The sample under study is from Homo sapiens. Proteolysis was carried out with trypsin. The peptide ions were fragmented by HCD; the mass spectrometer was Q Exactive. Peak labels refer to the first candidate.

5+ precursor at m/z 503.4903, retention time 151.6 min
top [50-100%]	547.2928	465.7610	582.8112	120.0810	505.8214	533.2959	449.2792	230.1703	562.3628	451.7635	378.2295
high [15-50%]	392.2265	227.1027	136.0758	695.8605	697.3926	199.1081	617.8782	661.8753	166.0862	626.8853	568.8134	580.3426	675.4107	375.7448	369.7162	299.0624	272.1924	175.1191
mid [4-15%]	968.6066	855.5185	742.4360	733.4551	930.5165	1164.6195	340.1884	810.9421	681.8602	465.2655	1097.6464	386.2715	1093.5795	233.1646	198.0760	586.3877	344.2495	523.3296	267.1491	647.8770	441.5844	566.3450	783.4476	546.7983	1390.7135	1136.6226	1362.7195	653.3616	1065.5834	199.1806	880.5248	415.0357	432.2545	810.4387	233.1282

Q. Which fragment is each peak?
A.
- y1, 175.1191
- y4++, 375.7448
- y5++, 449.2792
- y6++, 505.8214
- y7++, 562.3628
- y8++, 626.8853
- y9++, 675.4107
- b1, 386.2715
- b2, 523.3296
- b4, 783.4476
- b4++, 392.2265
- b5, 930.5165
- b5++, 465.7610
- b6, 1093.5795
- b6++, 547.2928
- b7, 1164.6195
- b7++, 582.8112
- b9, 1390.7135
- b9++, 695.8605
- y3-NH3, 586.3877
- y4-NH3, 733.4551
- y5-NH3, 880.5248
- y8-H2O++, 617.8782
- a6, 1065.5834
- a7, 1136.6226
- a9, 1362.7195
- int(PE-CO), 199.1081
- int(PE), 227.1027
- int(PEL), 340.1884
- imm. F, 120.0810
- imm. Y, 136.0758
- whole tag, 230.1703

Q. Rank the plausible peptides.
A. (tmt)-RHPYFYAPELLFFAK(tmt)R, 0.99